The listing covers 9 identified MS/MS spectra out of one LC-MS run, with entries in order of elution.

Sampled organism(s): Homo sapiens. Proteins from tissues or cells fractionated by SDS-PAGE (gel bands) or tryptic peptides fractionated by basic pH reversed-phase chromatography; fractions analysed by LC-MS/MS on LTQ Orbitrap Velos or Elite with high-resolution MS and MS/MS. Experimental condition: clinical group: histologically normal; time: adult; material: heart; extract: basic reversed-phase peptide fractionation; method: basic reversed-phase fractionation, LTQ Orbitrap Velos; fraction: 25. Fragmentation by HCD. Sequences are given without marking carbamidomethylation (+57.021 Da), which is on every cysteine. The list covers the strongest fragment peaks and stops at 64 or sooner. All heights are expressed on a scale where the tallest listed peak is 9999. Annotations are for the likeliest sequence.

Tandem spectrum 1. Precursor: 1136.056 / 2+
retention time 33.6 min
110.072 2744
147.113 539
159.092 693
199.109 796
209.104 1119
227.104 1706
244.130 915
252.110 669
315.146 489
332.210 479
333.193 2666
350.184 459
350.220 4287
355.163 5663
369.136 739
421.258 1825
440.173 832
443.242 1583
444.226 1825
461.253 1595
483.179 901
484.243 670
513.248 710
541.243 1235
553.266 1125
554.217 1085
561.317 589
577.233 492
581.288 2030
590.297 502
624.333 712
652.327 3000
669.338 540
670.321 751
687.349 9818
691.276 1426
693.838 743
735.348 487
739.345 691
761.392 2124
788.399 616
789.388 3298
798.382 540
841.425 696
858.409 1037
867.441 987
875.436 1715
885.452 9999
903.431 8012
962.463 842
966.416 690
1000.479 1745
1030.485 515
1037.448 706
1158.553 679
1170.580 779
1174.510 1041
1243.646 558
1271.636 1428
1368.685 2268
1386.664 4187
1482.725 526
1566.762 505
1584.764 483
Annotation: 110.072 Imm-H | 147.113 y1 | 159.092 Imm-W | 199.109 internal PT | 209.104 internal HA | 227.104 internal PE | 252.110 internal HN | 315.146 internal QW | 332.210 b3-H2O | 333.193 y2 | 350.220 b3 | 355.163 internal PEQ | 369.136 internal HAC | 421.258 b4 | 440.173 internal HACA | 443.242 y3-H2O | 444.226 y3-NH3 | 461.253 y3 | 483.179 internal CAHN | 484.243 internal PTGID | 541.243 internal PEQW | 553.266 internal PTPEQ | 581.288 b5 | 590.297 y4 | 624.333 a6 | 652.327 b6 | 669.338 y5-H2O | 670.321 y5-NH3 | 687.349 y5 | 693.838 b13²⁺ | 739.345 internal PTPEQW | 761.392 a7 | 788.399 y6 | 789.388 b7 | 867.441 y7-H2O | 875.436 a8 | 885.452 y7 | 903.431 b8 | 1000.479 b9 | 1158.553 b11 | 1170.580 y10 | 1243.646 a12 | 1271.636 b12 | 1368.685 y12 | 1386.664 b13 | 1482.725 y13 | 1566.762 b15-H2O | 1584.764 b15
Top candidate: VLHACAHNPTGIDPTPEQWK
P(correct): 99%
Modified residues: only the fixed ones
Species: Homo sapiens
Order not fixed by the main ion series: V1-H3

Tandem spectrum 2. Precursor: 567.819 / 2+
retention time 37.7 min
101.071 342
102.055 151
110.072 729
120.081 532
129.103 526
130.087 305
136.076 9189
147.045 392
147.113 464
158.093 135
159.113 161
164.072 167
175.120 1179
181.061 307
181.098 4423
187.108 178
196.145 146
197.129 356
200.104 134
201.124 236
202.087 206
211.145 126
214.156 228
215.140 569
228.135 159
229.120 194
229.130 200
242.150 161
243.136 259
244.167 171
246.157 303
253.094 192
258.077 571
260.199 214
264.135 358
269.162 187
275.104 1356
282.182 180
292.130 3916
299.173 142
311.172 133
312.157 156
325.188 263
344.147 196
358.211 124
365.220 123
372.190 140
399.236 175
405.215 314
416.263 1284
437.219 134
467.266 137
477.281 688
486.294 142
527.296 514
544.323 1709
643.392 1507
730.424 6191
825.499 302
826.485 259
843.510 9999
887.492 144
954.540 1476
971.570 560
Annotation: 101.071 Imm-Q | 136.076 Imm-Y | 158.093 y1-NH3 | 159.113 internal SV-CO | 175.120 y1 | 187.108 internal SV | 201.124 internal LS | 214.156 internal QL-CO | 228.135 internal VQ | 229.130 y2-NH3 | 242.150 internal QL | 246.157 y2 | 264.135 a2 | 275.104 b2-NH3 | 292.130 b2 | 299.173 internal QGL | 372.190 internal SVQG | 399.236 y4-NH3 | 405.215 b3 | 416.263 y4 | 477.281 y9-H2O²⁺ | 527.296 y5-NH3 | 544.323 y5 | 643.392 y6 | 730.424 y7 | 825.499 y8-H2O | 826.485 y8-NH3 | 843.510 y8 | 954.540 y9-NH3 | 971.570 y9
Top candidate: YQLSVQGLAR
P(correct): 99%
Modified residues: none
Species: Homo sapiens
Order not fixed by the main ion series: G7-L8

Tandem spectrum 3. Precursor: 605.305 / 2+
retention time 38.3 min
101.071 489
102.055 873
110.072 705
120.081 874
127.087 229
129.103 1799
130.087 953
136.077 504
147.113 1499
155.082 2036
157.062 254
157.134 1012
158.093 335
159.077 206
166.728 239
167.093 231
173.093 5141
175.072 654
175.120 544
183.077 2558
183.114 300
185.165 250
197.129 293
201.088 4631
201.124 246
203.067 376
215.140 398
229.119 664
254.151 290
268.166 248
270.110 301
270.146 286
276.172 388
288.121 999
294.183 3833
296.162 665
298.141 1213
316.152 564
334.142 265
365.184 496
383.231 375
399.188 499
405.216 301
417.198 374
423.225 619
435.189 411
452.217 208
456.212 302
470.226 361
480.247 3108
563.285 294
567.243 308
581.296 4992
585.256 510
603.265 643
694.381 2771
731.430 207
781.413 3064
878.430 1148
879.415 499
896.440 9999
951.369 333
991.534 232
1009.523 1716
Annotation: 102.055 a1 | 120.081 Imm-F | 129.103 y1-H2O | 130.087 y1-NH3 | 147.113 y1 | 159.077 internal TG | 173.093 a2 | 175.072 internal N[Deamidated]S-CO | 183.077 b2-H2O | 183.114 internal SL-H2O | 197.129 internal LT-H2O | 201.088 b2 | 201.124 internal SL | 203.067 internal N[Deamidated]S | 215.140 internal LT | 229.119 internal LN[Deamidated] | 270.110 internal TGE-H2O | 276.172 y2-H2O | 288.121 internal TGE | 294.183 y2 | 296.162 b3-H2O | 298.141 internal LN[Deamidated]S-H2O | 316.152 internal LN[Deamidated]S | 334.142 internal GEF | 405.216 y3-H2O | 417.198 internal N[Deamidated]SLT | 423.225 y3 | 435.189 internal TGEF | 480.247 y4 | 563.285 y5-H2O | 581.296 y5 | 694.381 y6 | 781.413 y7 | 878.430 y8-H2O | 879.415 y8-NH3 | 896.440 y8 | 1009.523 y9
Top candidate: EALN[Deamidated]SLTGEFK
P(correct): 99%
Modified residues: deamidation on N4
Species: Homo sapiens
Order not fixed by the main ion series: E1-A2

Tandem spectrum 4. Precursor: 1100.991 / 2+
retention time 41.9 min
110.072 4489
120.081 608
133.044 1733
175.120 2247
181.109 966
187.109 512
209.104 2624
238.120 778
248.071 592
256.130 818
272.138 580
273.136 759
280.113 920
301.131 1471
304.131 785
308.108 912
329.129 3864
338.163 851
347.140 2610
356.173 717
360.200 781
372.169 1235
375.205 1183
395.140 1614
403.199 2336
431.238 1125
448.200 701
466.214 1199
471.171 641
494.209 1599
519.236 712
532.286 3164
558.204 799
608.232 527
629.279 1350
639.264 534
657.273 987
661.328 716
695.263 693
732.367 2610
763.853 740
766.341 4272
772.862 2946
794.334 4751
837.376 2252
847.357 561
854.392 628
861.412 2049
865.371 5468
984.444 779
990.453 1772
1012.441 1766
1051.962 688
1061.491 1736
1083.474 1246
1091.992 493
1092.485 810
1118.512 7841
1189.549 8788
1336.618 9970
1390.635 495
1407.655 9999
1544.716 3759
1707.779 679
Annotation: 110.072 Imm-H | 120.081 Imm-F | 133.044 Imm-C(cam) | 175.120 y1 | 181.109 internal HA-CO | 187.109 b2 | 209.104 internal HA | 248.071 internal SC | 272.138 y2-NH3 | 273.136 internal YH-CO | 280.113 internal CF-CO | 301.131 internal YH | 308.108 internal CF | 329.129 b3-H2O | 347.140 b3 | 356.173 internal HAF | 360.200 y3 | 372.169 internal YHA | 395.140 internal SCF | 431.238 y4 | 448.200 internal FYH | 466.214 a4 | 471.171 internal CFY | 494.209 b4 | 519.236 internal FYHA | 532.286 y5 | 558.204 internal SCFY | 608.232 internal CFYH | 629.279 a5 | 639.264 b5-H2O | 657.273 b5 | 661.328 y6 | 732.367 y7 | 763.853 y15-H2O²⁺ | 766.341 a6 | 772.862 y15²⁺ | 794.334 b6 | 837.376 a7 | 847.357 b7-H2O | 854.392 y16²⁺ | 861.412 y8 | 865.371 b7 | 984.444 a8 | 990.453 y9 | 1012.441 b8 | 1061.491 y10 | 1083.474 b9 | 1091.992 precursor-H2O²⁺ | 1092.485 precursor-NH3²⁺ | 1118.512 y11 | 1189.549 y12 | 1336.618 y13 | 1390.635 y14-NH3 | 1407.655 y14 | 1544.716 y15 | 1707.779 y16
Top candidate: VSCFYHAFAGAEQ[Deamidated]AETAANR
P(correct): 99%
Modified residues: deamidation on Q13
Order not fixed by the main ion series: V1-S2, A18-N19

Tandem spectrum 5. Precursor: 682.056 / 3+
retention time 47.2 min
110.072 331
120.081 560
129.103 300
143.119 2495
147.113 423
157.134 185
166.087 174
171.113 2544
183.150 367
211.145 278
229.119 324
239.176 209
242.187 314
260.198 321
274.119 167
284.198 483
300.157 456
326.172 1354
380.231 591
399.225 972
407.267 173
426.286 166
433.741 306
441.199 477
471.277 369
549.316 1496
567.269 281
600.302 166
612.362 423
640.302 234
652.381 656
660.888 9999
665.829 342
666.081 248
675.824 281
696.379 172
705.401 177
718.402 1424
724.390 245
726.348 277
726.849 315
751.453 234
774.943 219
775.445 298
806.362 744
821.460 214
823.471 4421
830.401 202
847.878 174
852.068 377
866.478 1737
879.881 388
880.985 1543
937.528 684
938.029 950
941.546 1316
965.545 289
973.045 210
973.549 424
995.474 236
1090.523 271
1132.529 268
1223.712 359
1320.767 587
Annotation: 143.119 a2 | 171.113 b2 | 183.150 internal PI-CO | 211.145 internal PI | 229.119 internal LD | 284.198 b3 | 300.157 internal ALD | 326.172 internal LDP | 380.231 internal PPGK | 399.225 b4 | 441.199 internal DPID | 471.277 y8²⁺ | 612.362 y11²⁺ | 660.888 y12²⁺ | 718.402 y13²⁺ | 724.390 b7 | 774.943 y14²⁺ | 775.445 y14²⁺ iso1 | 823.471 y15²⁺ | 880.985 y16²⁺ | 937.528 y17²⁺ | 938.029 y17²⁺ iso1 | 941.546 y8 | 973.045 y18²⁺ | 973.549 y18²⁺ iso1 | 1223.712 y11 | 1320.767 y12
Top candidate: VALDPIDPPGKPEVINITR
P(correct): 99%
Modified residues: none
Species: Homo sapiens
Order not fixed by the main ion series: P9-K11, P12-R19

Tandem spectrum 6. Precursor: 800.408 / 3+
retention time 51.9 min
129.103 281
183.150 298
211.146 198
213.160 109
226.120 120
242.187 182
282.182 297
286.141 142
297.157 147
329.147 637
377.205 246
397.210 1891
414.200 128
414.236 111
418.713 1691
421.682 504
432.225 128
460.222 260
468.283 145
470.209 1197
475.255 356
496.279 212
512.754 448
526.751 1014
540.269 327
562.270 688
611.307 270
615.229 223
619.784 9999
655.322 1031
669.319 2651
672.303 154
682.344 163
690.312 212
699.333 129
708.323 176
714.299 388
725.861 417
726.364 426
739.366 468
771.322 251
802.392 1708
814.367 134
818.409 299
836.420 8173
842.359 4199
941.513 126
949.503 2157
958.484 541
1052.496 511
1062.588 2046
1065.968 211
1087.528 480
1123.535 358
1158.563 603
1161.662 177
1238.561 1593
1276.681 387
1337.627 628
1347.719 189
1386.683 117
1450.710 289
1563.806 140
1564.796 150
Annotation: 129.103 y1-H2O | 183.150 internal PI-CO | 211.146 internal PI | 213.160 internal VI | 226.120 internal GAP | 282.182 internal API | 286.141 internal ADV | 297.157 internal PGAA | 329.147 internal GDVG | 377.205 y3 | 397.210 internal PIAD | 418.713 y8²⁺ | 421.682 b9²⁺ | 460.222 internal PGAAY | 470.209 b10²⁺ | 475.255 y9²⁺ | 496.279 internal PIADV | 526.751 b11²⁺ | 540.269 y4 | 562.270 b12²⁺ | 611.307 y5 | 615.229 b6 | 619.784 b13²⁺ | 669.319 b14²⁺ | 682.344 y6 | 714.299 b7 | 725.861 b15²⁺ | 726.364 b15²⁺ iso1 | 739.366 y7 | 771.322 b8 | 814.367 a9 | 818.409 y8-H2O | 836.420 y8 | 842.359 b9 | 941.513 y19-H2O²⁺ | 949.503 y9 | 1052.496 b11 | 1062.588 y10 | 1123.535 b12 | 1161.662 y11 | 1238.561 b13 | 1276.681 y12 | 1337.627 b14 | 1347.719 y13 | 1450.710 b15 | 1563.806 b16 | 1564.796 b16 iso1
Top candidate: [Gln->pyro-Glu]-QGHHGDVGAPIADVILPGAAYTEK
P(correct): 99%
Modified residues: cyclisation to pyroglutamate on the N-terminus
Species: Homo sapiens
Order not fixed by the main ion series: Q1-D6, T22-K24

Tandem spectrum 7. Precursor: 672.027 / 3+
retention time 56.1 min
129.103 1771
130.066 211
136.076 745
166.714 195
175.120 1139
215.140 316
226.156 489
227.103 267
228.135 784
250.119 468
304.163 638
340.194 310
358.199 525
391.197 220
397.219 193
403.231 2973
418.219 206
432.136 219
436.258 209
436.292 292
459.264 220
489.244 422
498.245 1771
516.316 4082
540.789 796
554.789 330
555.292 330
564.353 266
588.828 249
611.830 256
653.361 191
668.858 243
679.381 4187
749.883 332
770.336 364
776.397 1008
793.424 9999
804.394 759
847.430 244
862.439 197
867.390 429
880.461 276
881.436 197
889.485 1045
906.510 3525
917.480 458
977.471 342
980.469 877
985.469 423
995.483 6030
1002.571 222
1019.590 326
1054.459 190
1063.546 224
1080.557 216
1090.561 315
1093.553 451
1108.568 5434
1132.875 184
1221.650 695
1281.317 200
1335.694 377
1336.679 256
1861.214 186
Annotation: 136.076 Imm-Y | 175.120 y1 | 226.156 b2 | 228.135 internal IN | 304.163 y2 | 340.194 b6²⁺ | 391.197 internal INY | 397.219 b8²⁺ | 403.231 y3 | 436.258 internal PPLQ | 436.292 b4 | 489.244 b10-H2O²⁺ | 498.245 b10²⁺ | 516.316 y4 | 554.789 b11²⁺ | 555.292 b11²⁺ iso1 | 564.353 b5 | 679.381 b6 | 749.883 b14²⁺ | 776.397 b8-NH3 | 793.424 b8 | 862.439 b9-H2O | 880.461 b9 | 889.485 y7-NH3 | 906.510 y7 | 977.471 b10-H2O | 995.483 b10 | 1002.571 y8-NH3 | 1019.590 y8 | 1090.561 b11-H2O | 1108.568 b11 | 1221.650 b12 | 1335.694 b13
Top candidate: KPPLQDGGSDIINYIVER
P(correct): 99%
Modified residues: none
Species: Homo sapiens
Order not fixed by the main ion series: K1-P2, P3-L4

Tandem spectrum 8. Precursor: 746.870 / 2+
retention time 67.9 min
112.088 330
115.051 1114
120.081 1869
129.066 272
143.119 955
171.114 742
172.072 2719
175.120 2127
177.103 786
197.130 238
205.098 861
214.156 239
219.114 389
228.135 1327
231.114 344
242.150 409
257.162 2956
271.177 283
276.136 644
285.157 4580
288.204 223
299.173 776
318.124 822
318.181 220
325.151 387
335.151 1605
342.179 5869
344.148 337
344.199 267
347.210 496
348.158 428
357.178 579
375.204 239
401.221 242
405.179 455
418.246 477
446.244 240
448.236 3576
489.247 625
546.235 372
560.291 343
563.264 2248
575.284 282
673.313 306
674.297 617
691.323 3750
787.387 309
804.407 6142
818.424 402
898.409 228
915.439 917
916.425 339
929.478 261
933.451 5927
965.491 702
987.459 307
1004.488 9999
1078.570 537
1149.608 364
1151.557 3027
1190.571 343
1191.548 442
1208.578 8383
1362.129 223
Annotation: 112.088 Imm-R-NH3 | 115.051 b1 | 120.081 Imm-F | 143.119 internal GL-CO | 171.114 internal GL | 172.072 b2 | 175.120 y1 | 177.103 internal GF-CO | 205.098 internal GF | 214.156 internal LQ-CO | 219.114 internal FA | 228.135 internal GLG | 242.150 internal LQ | 257.162 a3 | 276.136 internal GFA | 285.157 b3 | 318.124 y2-NH3 | 318.181 internal LGF | 335.151 y2 | 342.179 b4 | 348.158 internal FAE | 357.178 internal LQD | 375.204 internal GLGF | 405.179 internal GFAE | 448.236 y3 | 489.247 b5 | 546.235 y4-NH3 | 560.291 b6 | 563.264 y4 | 673.313 y5-H2O | 674.297 y5-NH3 | 691.323 y5 | 787.387 y6-NH3 | 804.407 y6 | 915.439 y7-H2O | 916.425 y7-NH3 | 933.451 y7 | 987.459 y8-NH3 | 1004.488 y8 | 1151.557 y9 | 1190.571 y10-H2O | 1191.548 y10-NH3 | 1208.578 y10
Top candidate: [Carbamyl]-AGLGFAELQDLCR
P(correct): 99%
Modified residues: carbamylation on the N-terminus
Species: Homo sapiens
Order not fixed by the main ion series: none

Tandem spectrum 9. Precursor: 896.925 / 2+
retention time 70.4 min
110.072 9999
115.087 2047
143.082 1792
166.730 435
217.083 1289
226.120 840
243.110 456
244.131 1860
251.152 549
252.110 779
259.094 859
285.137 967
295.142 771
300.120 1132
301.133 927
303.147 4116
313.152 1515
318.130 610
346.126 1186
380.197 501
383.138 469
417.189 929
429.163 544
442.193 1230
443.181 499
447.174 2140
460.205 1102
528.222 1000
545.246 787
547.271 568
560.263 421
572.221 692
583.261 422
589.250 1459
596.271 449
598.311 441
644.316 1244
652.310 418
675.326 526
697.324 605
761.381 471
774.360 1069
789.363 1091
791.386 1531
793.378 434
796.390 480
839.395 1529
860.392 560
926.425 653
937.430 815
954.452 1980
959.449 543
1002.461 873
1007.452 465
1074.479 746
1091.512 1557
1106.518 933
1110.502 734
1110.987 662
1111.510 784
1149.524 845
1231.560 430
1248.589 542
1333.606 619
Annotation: 110.072 Imm-H | 115.087 a1 | 143.082 b1 | 217.083 internal SE | 226.120 b2-H2O | 243.110 internal QN | 244.131 b2 | 251.152 internal LH | 252.110 internal NH | 259.094 internal EE | 285.137 y2-H2O | 300.120 internal TSE-H2O | 301.133 internal HY | 303.147 y2 | 313.152 b3-H2O | 318.130 internal TSE | 346.126 internal SEE | 380.197 internal ELH | 417.189 y3 | 442.193 b4-H2O | 447.174 internal TSEE | 460.205 b4 | 528.222 y4-NH3 | 545.246 y4 | 547.271 internal HYFV | 589.250 b5 | 644.316 y5 | 774.360 y6-NH3 | 791.386 y6 | 839.395 b7 | 937.430 y7-NH3 | 954.452 y7 | 1002.461 b8 | 1074.479 y8-NH3 | 1091.512 y8 | 1149.524 b9 | 1248.589 b10
Top candidate: [Carbamyl]-VTSEELHYFVQNHF
P(correct): 99%
Modified residues: carbamylation on the N-terminus
Species: Homo sapiens
Order not fixed by the main ion series: S3-E4, H13-F14